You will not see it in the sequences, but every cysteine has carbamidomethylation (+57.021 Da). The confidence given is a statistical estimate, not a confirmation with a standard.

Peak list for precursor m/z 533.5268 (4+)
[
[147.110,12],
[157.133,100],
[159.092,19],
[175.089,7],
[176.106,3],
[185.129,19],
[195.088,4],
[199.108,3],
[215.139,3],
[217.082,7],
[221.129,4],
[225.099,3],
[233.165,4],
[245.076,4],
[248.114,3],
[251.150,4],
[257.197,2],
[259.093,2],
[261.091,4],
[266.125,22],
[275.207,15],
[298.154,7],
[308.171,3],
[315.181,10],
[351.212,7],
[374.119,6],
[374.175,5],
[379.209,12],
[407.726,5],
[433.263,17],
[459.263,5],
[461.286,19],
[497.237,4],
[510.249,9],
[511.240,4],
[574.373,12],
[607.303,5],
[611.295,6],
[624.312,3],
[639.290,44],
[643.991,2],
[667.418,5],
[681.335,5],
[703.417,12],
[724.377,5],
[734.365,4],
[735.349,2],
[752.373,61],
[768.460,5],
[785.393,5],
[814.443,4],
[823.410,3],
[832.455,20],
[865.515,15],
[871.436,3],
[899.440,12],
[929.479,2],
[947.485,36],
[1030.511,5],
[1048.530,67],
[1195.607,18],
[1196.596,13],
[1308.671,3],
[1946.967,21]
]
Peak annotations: y2 +KK 275.207, y3 +W 461.286, y4 +L 574.373, y5 +E 703.417, y6 +E 832.455, y7 +D 947.485, y8 +T 1048.530, y9 +F 1195.607, y10 +L 1308.671, y16 1946.967, b2 +AI 185.129, b8 823.410, y2-H2O 257.197, y6-H2O 814.443, y6-H2O++ 407.726, y7-H2O 929.479, a2 157.133, int. GH 195.088, int. TD 217.082, int. DE 245.076, int. HL 251.150, int. EE 259.093, int. ME 261.091, int. AGH 266.125, int. GHL 308.171, int. WK 315.181, int. DEE 374.119, int. LME 374.175, int. IAGH 379.209, W immonium 159.092
Ranked matches:
1. AIAGHLMELFTDEELWKK: secure
Chemical formula: C98H151N23O28S
Theoretical neutral mass: 2130.0820 Da
Error: -1.8 ppm
Share of listed intensity explained: 61%
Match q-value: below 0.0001

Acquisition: Taxon: Sordaria macrospora. Sample conditions: strain: R19027 (wild type); genotype: wild type; genome: PRJNA391581; material: mycelium; time: 7 days; medium: BMM liquid medium; method: trypsin digestion, pH 8. Digestion: trypsin.